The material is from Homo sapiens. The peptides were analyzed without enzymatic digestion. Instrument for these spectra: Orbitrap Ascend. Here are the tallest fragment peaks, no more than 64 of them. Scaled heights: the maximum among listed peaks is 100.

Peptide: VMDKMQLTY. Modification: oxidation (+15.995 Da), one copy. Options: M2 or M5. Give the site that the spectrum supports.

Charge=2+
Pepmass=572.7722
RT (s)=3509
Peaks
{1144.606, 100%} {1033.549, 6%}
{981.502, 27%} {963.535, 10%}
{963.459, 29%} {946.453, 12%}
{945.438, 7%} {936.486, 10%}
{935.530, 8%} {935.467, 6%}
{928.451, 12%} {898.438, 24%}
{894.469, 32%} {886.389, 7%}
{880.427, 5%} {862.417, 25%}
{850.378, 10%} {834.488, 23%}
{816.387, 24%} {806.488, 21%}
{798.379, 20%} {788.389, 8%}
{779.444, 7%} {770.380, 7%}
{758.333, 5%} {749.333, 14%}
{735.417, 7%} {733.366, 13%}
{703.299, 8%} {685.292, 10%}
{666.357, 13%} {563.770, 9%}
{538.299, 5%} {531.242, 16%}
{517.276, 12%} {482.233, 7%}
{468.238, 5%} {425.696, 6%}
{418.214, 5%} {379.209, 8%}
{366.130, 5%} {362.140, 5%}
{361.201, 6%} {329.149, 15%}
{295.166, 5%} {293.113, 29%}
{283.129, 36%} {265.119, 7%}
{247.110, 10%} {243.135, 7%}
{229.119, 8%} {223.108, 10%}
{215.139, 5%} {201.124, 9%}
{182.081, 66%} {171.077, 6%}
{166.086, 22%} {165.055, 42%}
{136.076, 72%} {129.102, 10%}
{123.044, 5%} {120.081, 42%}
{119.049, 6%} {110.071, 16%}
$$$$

Looking at b2 at 247.110, b3 at 362.140 and y7 at 898.438, the match is with M2, not with M5. The modification is on M2: VM(+15.99)DKMQLTY.

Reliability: secure, 99%
Fragment ions: Imm-Y at 136.076, y1 at 182.081, b2 at 247.110, y2-H2O at 265.119, y2 at 283.129, b3 at 362.140, b8^2 at 482.233, prec-H2O^2 at 563.770, b6 at 749.333, b7 at 862.417, y7-H2O at 880.427, y7 at 898.438, a8 at 935.467, b8-H2O at 945.438, b8-NH3 at 946.453, b8 at 963.459
Apparently also in the isolation window: YSDIQRSLY, 2+, precursor 572.79. Ions: y2 at 295.166, b3 at 366.130, y4 at 538.299, y5 at 666.357, y6 at 779.444, y7 at 894.469, y8 at 981.502